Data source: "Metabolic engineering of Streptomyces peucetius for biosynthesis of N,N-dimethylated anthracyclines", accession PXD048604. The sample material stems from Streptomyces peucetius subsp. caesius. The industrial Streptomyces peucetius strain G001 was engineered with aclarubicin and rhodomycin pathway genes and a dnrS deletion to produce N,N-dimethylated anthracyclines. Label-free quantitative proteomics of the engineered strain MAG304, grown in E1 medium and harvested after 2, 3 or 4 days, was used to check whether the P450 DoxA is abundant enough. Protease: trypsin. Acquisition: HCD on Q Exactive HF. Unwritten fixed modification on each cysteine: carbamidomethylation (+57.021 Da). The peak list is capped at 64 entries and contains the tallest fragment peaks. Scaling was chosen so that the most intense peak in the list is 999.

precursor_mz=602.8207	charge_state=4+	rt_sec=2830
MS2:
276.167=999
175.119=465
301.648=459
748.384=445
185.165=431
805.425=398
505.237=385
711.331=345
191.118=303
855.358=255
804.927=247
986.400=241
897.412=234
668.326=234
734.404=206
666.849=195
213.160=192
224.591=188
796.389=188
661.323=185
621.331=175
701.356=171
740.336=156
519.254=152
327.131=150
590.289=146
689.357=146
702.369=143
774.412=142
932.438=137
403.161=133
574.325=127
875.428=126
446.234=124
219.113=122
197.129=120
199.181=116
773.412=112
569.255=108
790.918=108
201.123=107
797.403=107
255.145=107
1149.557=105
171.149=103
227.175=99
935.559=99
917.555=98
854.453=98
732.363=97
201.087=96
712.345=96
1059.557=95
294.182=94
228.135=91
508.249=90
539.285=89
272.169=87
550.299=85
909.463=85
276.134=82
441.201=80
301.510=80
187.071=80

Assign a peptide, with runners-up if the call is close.
LLDAHALPERTDYLVVPGGDTR (firm, 99%)

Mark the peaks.
  175.119 y1
  199.181 a2
  227.175 b2
  276.167 y2
  301.648 y6 2+
  327.131 int. PGGD
  505.237 y5
  550.299 b5
  621.331 b6
  666.849 b12 2+
  701.356 y7
  748.384 b13 2+
  804.927 b14 2+
  805.425 b14 2+ 13C
  854.453 b15 2+
  1059.557 y10-NH3